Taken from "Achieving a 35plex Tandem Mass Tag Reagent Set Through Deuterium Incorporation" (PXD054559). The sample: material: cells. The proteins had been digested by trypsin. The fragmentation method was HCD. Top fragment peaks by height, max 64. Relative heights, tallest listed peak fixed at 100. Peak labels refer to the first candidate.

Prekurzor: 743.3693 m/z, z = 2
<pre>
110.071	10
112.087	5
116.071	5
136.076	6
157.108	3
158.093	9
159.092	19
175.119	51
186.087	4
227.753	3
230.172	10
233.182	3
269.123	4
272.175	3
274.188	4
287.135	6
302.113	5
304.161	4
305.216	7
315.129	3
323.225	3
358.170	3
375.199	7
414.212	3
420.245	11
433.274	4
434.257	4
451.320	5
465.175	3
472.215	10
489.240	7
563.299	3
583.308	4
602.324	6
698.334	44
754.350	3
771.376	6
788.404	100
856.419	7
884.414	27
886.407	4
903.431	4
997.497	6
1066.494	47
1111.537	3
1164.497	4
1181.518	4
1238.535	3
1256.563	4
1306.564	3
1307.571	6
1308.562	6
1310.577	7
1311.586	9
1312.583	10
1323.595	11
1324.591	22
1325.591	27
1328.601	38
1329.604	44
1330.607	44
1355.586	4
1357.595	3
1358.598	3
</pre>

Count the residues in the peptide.
It contains 9 residues.

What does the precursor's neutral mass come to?
1484.724 Da, where the mass equals 2 times (m/z − 1.00728).

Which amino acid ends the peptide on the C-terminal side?
R, that is, arginine.

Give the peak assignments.
  175.119 y1
  304.161 y2
  375.199 y3
  489.240 y4
  602.324 y5
  788.404 y6
  903.431 y7
  1066.494 y8
  420.245 b1
  583.308 b2
  698.334 b3
  884.414 b4
  997.497 b5
  1111.537 b6
  157.108 y1-H2O
  158.093 y1-NH3
  287.135 y2-NH3
  358.170 y3-NH3
  472.215 y4-NH3
  771.376 y6-NH3
  886.407 y7-NH3
  856.419 a4
  186.087 int(NA)
  302.113 int(DW)
  315.129 int(NAE)
  414.212 int(WIN)
  465.175 int(YDW)
  112.087 Imm-R-NH3
  136.076 Imm-Y
  159.092 Imm-W
  305.216 whole tag

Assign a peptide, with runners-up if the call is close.
(tmtpro)-DYDWINAER
ID confidence: 99%
Runners-up: -